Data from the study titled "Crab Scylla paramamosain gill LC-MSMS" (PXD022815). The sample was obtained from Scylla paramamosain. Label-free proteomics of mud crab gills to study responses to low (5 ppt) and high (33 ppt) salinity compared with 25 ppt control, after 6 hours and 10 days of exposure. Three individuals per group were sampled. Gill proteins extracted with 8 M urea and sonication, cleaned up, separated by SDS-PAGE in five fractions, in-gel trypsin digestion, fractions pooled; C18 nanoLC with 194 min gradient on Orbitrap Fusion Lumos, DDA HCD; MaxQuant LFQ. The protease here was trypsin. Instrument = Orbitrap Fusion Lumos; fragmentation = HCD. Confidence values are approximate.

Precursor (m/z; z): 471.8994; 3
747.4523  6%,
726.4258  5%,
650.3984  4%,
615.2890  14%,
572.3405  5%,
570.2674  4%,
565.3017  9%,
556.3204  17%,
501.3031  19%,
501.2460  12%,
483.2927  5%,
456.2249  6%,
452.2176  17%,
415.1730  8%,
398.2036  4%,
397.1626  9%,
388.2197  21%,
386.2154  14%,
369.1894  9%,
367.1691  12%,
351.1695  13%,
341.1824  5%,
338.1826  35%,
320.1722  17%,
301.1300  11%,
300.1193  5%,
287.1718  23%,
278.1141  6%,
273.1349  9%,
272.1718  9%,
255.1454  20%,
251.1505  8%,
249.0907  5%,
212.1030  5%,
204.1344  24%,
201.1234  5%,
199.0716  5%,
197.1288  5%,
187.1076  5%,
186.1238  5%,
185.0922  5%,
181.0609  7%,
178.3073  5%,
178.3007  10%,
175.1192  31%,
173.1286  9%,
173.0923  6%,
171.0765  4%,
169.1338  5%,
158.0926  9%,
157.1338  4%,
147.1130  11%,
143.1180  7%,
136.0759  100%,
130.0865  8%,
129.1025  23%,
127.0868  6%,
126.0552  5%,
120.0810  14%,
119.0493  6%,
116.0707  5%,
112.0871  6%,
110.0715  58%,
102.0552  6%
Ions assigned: {"y1 +K": 147.1130, "y2 +G": 204.1344, "y3 +M(+15.99)": 351.1695, "y4 +T": 452.2176, "y5 +L": 565.3017, "b2 +SL": 201.1234, "b3 +H": 338.1826, "b4 +Y": 501.2460, "b5 +N": 615.2890, "y1-H2O": 129.1025, "y1-NH3": 130.0865, "y2-H2O": 186.1238, "y2-NH3": 187.1076, "y3-CH4SO": 287.1718, "y4-CH4SO": 388.2197, "y5-CH4SO": 501.3031, "y6-CH4SO": 572.3405, "b3-H2O": 320.1722, "a2": 173.1286, "TM(+15.99) internal": 249.0907, "LH internal": 251.1505, "HY-CO internal": 273.1349, "YN internal": 278.1141, "HY internal": 301.1300, "HYN internal": 415.1730, "imm. H": 110.0715, "imm. Y": 136.0759}
Likeliest peptide: SLHYNYALTM(+15.99)GK
Probability correct: 99%
Monoisotopic mass: 1412.6758 Da
Matched intensity: 62%
Bond coverage: 9 of 11
Observed mass: 1412.676 Da